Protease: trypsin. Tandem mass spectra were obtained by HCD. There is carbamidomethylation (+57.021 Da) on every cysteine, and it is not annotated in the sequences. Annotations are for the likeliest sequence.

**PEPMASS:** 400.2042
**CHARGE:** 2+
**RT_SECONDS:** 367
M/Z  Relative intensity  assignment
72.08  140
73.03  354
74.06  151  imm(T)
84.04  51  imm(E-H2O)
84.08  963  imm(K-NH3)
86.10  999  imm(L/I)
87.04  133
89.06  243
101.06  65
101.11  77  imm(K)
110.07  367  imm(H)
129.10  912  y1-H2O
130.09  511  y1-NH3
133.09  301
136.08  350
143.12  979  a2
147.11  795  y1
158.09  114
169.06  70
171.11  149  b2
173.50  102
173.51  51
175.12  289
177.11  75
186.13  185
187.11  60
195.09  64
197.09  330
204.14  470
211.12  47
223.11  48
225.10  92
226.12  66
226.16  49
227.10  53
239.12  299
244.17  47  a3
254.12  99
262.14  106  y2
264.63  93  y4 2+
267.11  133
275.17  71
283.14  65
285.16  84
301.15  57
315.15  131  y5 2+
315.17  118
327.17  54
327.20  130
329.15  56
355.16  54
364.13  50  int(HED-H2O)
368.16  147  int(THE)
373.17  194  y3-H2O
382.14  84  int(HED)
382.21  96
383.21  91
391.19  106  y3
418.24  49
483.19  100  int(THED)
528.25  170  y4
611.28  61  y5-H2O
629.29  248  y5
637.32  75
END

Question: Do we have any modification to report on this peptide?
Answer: The answer is no.

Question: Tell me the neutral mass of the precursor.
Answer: By the relation M = (m/z − 1.00728) × 2, M is 798.394 Da.

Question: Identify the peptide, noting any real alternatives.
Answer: {"GLTHEDK": "secure, 99%"}

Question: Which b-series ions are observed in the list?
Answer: b2.

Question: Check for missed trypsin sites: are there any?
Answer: Missed cleavages: none.